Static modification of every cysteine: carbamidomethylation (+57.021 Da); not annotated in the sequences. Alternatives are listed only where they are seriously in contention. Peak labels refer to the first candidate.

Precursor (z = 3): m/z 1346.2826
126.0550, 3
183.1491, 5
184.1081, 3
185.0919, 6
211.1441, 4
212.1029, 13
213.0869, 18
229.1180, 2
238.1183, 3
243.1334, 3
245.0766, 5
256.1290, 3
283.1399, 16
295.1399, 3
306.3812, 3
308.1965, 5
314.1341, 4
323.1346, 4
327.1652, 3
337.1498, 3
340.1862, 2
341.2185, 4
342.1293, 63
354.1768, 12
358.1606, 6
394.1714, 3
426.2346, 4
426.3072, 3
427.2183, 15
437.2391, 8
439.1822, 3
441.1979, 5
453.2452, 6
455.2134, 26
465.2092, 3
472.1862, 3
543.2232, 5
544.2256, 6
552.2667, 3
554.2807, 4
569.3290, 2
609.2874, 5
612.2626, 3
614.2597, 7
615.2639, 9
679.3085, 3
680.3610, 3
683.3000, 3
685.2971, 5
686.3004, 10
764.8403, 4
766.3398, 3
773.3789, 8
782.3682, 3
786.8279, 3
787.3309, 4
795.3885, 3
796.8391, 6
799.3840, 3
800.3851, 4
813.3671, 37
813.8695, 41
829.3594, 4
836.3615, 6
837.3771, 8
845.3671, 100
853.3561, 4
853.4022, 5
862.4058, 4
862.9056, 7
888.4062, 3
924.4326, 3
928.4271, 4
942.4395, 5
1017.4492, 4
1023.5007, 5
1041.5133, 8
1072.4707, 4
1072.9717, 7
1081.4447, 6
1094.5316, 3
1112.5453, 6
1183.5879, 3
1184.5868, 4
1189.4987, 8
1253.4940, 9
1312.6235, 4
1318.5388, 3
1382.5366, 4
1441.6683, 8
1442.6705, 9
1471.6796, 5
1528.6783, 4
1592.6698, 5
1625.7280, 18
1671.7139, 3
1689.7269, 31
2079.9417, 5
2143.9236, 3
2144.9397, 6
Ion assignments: 679.3085 -> y5, 766.3398 -> y6 +S, 837.3771 -> y7 +A, 1081.4447 -> y9 +ED, 1253.4940 -> y11 +GD, 1382.5366 -> y12 +E, 1592.6698 -> y14 +PL, 796.8391 -> y14²⁺, 1689.7269 -> y15 +P, 845.3671 -> y15²⁺, 2143.9236 -> y19, 1072.4707 -> y19²⁺, 341.2185 -> b4, 569.3290 -> b6 +ID, 942.4395 -> b9 +EDE, 1041.5133 -> b10 +V, 1112.5453 -> b11 +A, 1183.5879 -> b12 +A, 1312.6235 -> b13 +E, 1441.6683 -> b14 +E, 229.1180 -> y2-H2O, 358.1606 -> y3-H2O, 773.3789 -> y7-CH4SO, 888.4062 -> y8-CH4SO, 1017.4492 -> y9-CH4SO, 1189.4987 -> y11-CH4SO, 1318.5388 -> y12-CH4SO, 1528.6783 -> y14-CH4SO, 764.8403 -> y14-CH4SO²⁺, 1625.7280 -> y15-CH4SO, 1671.7139 -> y15-H2O, 813.3671 -> y15-CH4SO²⁺, 836.3615 -> y15-H2O²⁺, 2079.9417 -> y19-CH4SO, 680.3610 -> b7-H2O, 795.3885 -> b8-H2O, 924.4326 -> b9-H2O, 1023.5007 -> b10-H2O, 1094.5316 -> b11-H2O, 283.1399 -> int PNA, 308.1965 -> int IPP, 340.1862 -> int EIP, 342.1293 -> int PDE, 354.1768 -> int PNAA, 437.2391 -> int EIPP, 441.1979 -> int VPDE, 453.2452 -> int PNAAV, 455.2134 -> int PDEI, 552.2667 -> int PDEIP, 609.2874 -> int PPLEGD, 813.8695 -> y15-CH4SO²⁺ isotope, 1072.9717 -> y19²⁺ isotope, 1184.5868 -> b12 isotope, 1442.6705 -> b14 isotope, 2144.9397 -> y19 isotope
Ranked matches: {"LGLGIDEDEVAAEEPNAAVPDEIPPLEGDEDASRM[+15.9949]EEV": "very likely, 90%"}
Elemental formula: C169H266N42O70S
Precursor mass error: -0.2 ppm
Cleavages seen: 17 of 37

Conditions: Sample origin: Homo sapiens. The sample: material: T lymphocyte nuclei; silac mix: resting vs IL-2 stimulated 5 min. Fragmented by HCD.